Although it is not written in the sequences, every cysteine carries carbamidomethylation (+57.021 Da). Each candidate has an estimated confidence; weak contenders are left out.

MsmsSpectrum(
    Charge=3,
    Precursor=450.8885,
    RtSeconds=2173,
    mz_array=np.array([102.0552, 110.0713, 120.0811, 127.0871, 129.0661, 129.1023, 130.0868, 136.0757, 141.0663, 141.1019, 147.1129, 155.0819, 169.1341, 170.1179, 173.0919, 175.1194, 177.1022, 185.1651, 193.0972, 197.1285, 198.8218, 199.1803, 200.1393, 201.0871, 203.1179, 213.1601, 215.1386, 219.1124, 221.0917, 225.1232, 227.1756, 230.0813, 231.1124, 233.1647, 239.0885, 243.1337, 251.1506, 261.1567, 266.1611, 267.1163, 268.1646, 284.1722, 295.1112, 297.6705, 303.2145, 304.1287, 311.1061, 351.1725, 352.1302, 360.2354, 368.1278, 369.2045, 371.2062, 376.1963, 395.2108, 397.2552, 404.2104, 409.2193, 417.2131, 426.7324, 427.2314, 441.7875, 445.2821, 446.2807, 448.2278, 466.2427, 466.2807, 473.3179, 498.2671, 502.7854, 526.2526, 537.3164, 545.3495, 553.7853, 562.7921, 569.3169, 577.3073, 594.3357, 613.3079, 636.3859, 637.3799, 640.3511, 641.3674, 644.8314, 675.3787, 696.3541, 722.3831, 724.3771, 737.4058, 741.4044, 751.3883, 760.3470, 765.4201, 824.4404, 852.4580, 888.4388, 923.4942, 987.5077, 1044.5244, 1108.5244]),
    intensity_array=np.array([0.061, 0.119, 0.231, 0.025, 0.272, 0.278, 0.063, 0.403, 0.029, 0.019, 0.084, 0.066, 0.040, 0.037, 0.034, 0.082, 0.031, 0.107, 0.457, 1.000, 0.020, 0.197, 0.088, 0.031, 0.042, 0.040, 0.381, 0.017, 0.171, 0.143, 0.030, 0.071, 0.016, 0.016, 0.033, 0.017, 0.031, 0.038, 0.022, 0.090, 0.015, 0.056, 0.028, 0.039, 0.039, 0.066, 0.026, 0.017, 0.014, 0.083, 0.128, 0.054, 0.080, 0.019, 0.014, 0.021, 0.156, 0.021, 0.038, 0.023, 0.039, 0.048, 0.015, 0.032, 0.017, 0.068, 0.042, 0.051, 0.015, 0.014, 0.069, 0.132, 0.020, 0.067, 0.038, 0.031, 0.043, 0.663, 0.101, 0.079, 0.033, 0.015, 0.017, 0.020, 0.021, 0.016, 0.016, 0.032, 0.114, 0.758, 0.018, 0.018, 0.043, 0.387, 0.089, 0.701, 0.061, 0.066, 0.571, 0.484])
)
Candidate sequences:
* EIGYM[+15.9949]FGAYRK: high, 99%
PTMs: oxidation on M5
Molecular formula: C62H91N15O17S
Mass error: -0.1 ppm
Explained intensity: 64%
Bond coverage: 9 of 10
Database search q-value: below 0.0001
Source protein: Glutamate dehydrogenase (SMACR_07546, A0A8S9A0U9)
Location: 161-171
Taxon: Sordaria macrospora
Precursor neutral mass: 1349.644 Da
Residues whose order the peaks leave open: E1-I2
Fragment ions: 147.1129 = y1 | 303.2145 = y2 | 466.2807 = y3 | 537.3164 = y4 | 594.3357 = y5 | 297.6705 = y5²⁺ | 741.4044 = y6 | 371.2062 = y6²⁺ | 888.4388 = y7 | 526.2526 = y8²⁺ | 351.1725 = y8³⁺ | 1108.5244 = y9 | 243.1337 = b2 | 129.1023 = y1-H2O | 130.0868 = y1-NH3 | 577.3073 = y5-NH3 | 724.3771 = y6-NH3 | 824.4404 = y7-CH4SO | 987.5077 = y8-CH4SO | 1044.5244 = y9-CH4SO | 225.1232 = b2-H2O | 102.0552 = a1 | 215.1386 = a2 | 129.0661 = internal GA | 193.0972 = internal GY-CO | 221.0917 = internal GY | 267.1163 = internal M[+15.9949]F-CO | 295.1112 = internal M[+15.9949]F | 311.1061 = internal YM[+15.9949] | 352.1302 = internal M[+15.9949]FG | 368.1278 = internal GYM[+15.9949] | 448.2278 = internal GAYR | 120.0811 = Imm-F | 136.0757 = Imm-Y

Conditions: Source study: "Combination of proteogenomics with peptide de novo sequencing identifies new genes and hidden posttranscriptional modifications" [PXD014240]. The sample was sourced from Sordaria macrospora. Sample details: strain: R19027 (wild type); genotype: wild type; genome: PRJNA391581; material: mycelium; time: 7 days; medium: BMM liquid medium; method: trypsin digestion, pH 8. Protease: trypsin.